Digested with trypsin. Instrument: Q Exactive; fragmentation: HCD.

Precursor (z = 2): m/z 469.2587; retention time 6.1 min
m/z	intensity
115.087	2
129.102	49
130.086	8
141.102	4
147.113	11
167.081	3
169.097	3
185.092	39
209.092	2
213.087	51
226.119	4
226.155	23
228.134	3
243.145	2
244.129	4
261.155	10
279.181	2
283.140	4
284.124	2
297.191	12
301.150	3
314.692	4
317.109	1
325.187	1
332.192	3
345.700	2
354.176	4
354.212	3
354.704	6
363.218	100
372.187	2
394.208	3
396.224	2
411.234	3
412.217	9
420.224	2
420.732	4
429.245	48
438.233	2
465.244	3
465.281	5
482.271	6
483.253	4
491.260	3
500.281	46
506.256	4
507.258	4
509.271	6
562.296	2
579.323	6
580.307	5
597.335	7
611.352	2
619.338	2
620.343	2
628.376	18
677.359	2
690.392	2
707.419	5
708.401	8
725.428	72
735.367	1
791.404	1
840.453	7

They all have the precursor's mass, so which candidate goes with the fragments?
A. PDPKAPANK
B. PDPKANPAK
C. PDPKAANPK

Select A (PDPKAPANK). In terms of matched b and y ions, the counts are 16 for A, 13 for B and 14 for C.

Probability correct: 99%
Explained peaks:
y1-H2O	129.102
y1-NH3	130.086
int AP-CO	141.102
y1	147.113
int AP	169.097
a2	185.092
b2	213.087
int PK	226.155
y2-H2O	243.145
y2-NH3	244.129
y2	261.155
int PAN	283.140
int PKA	297.191
y6^2	314.692
y3	332.192
int APAN	354.176
y7-NH3^2	354.704
y7^2	363.218
y4-H2O	411.234
y4-NH3	412.217
b4-H2O	420.224
y8^2	420.732
y4	429.245
b4	438.233
int PKAPA	465.281
y5-NH3	483.253
b5-H2O	491.260
y5	500.281
b5	509.271
int PKAPAN	579.323
y6-NH3	611.352
y6	628.376
b7	677.359
y7-NH3	708.401
y7	725.428
b8	791.404
y8	840.453